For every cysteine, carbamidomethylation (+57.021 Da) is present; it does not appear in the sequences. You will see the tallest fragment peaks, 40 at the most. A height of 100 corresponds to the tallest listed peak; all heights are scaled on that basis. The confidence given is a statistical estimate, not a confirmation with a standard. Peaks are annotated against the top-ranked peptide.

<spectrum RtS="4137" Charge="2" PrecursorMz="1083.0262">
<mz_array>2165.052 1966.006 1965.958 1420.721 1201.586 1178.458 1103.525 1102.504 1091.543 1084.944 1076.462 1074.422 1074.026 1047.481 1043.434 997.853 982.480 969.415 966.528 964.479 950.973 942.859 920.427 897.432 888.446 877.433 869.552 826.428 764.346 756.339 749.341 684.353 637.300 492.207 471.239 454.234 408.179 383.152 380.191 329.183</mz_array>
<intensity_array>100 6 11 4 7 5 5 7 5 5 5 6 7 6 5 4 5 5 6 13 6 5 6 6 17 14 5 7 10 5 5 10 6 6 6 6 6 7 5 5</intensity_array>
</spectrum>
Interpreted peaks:
  764.346 y(6)
  877.433 y(7) +L
  964.479 y(8) +S
  1420.721 y(12)
  329.183 b(3) +VTQ
  1201.586 b(11)
  826.428 b(8)-H2O
  1074.026 precursor-H2O²⁺
  2165.052 precursor
Proposed peptides:
1. VTQLDSTVEEVSLQDINM[+15.9949]K, 0.90
Formula: C90H153N23O36S
Calculated mass: 2164.0569 Da
Precursor mass error: -8.8 ppm
Explained intensity: 47%
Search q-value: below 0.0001
Protein match: Wiskott-Aldrich syndrome protein family member (WASF3, E1BPY0)
Location: 80-98
Protein's organism: Bos taurus
Observed mass: 2164.038 Da
Order not fixed by the main ion series: V1-Q3, L4-T7, V8-V11, Q14-K19

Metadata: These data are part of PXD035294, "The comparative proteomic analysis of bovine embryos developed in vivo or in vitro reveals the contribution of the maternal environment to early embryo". In terms of species, the sample is from Bos taurus. Sample details: material: pool of 4 embryos; time: 8-12 cell stage. Digestion: trypsin. The data come from timsTOF.